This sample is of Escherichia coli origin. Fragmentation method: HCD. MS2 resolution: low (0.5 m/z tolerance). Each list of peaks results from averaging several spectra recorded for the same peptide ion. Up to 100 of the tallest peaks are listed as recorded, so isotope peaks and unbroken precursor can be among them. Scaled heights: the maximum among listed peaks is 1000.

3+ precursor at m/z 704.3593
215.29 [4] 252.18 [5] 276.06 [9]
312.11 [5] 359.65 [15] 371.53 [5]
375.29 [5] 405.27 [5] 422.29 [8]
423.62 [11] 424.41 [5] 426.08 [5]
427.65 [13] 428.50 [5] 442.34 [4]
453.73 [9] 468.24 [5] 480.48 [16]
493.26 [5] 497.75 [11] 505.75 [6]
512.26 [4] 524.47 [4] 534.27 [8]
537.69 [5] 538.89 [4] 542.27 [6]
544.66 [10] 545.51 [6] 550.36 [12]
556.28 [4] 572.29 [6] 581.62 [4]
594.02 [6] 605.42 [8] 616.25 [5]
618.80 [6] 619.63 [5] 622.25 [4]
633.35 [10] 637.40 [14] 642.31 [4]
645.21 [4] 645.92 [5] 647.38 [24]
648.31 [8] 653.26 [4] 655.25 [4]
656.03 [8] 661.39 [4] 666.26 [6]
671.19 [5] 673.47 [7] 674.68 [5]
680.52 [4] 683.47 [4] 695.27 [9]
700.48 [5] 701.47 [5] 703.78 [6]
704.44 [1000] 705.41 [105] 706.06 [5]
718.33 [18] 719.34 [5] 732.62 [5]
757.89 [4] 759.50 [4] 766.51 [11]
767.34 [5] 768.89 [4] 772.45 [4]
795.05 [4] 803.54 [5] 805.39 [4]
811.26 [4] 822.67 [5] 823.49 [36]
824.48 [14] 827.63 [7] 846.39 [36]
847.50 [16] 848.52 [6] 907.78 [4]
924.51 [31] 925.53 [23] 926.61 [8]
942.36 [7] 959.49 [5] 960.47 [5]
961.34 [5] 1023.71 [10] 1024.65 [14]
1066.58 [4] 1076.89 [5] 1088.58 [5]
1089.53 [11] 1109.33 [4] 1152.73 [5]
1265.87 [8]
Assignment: M(ox)QEEIAQLEVTGESGAGL(+6)VK
Certainty: 0.99
Share of listed intensity explained: 18% | Cleavages seen: 14 of 19 | Protein: Nucleoid-associated protein YbaB (ybaB, P0A8B5) | Protein's organism: Escherichia coli
Peak labels:
846.39,b7
823.49,y9
924.51,y10
647.38,b5
925.53,y10 isotope
718.33,b6
847.50,b7 isotope
359.65,b6^2
637.40,y7
824.48,y9 isotope
550.36,y6
766.51,y8
633.35,y13^2
276.06,b2
534.27,b4
648.31,b5 isotope
422.29,y4
673.47,b12^2
719.34,b6 isotope
1088.58,b9
1152.73,y12
767.34,y8 isotope
493.26,y5
959.49,b8
512.26,y11^2